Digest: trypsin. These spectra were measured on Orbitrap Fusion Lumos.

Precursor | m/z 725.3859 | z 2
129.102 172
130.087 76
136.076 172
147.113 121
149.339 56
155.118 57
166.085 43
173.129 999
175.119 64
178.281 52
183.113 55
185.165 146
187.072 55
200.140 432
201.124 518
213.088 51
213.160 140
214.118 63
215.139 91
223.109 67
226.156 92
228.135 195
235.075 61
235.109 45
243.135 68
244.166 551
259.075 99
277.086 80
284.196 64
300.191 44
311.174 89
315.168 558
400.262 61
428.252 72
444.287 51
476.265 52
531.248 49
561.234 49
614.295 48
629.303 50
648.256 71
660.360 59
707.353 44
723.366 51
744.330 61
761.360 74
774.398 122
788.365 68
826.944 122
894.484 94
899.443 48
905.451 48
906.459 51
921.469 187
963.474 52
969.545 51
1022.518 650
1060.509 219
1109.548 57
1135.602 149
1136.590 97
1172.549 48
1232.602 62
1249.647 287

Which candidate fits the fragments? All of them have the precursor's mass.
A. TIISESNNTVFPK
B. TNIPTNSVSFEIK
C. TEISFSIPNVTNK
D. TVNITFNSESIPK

Option D. The counts of b and y ions that match are 4 for A, 1 for B, 1 for C and 12 for D.

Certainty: very strong
Fragment annotation:
ion	m/z
y1	147.113
y2	244.166
y4	444.287
y6	660.360
y7	774.398
y8	921.469
y9	1022.518
y10	1135.602
y11	1249.647
b2	201.124
b3	315.168
b4	428.252
y1-H2O	129.102
y1-NH3	130.087
y2-H2O	226.156
b2-H2O	183.113
a2	173.129
int NI-CO	200.140
int VN	214.118
int IT	215.139
int NI	228.135